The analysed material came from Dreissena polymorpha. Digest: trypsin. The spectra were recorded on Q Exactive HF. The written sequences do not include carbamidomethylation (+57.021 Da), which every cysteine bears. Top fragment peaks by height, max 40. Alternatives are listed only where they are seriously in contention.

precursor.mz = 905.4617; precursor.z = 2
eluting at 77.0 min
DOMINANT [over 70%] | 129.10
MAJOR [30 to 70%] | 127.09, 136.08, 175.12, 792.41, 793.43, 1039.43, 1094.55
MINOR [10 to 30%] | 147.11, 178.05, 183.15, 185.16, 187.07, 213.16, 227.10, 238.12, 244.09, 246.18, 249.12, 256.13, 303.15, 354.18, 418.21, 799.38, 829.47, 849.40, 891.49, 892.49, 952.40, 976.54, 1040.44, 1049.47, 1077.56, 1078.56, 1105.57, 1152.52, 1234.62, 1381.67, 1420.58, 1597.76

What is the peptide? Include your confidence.
VLSEFEEFEKLFHR
Estimated confidence: 99%

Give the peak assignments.
m/z 175.12: y1
m/z 185.16: a2
m/z 1381.67: y10
m/z 976.54: y7
m/z 213.16: b2
m/z 1105.57: y8
m/z 1597.76: y12
m/z 1234.62: y9
m/z 829.47: y6
m/z 799.38: y12++

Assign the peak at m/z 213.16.
m/z 213.16 is assigned as b2, that is, the first 2 residues (VL), charge 1+.

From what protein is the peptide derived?
UTP--glucose-1-phosphate uridylyltransferase (DPMN_088447, A0A9D4QXW2), residues 53 to 66.

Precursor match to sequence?
Taking 905.4621 as the calculated m/z, the error equals -0.5 ppm.

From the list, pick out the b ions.
b2.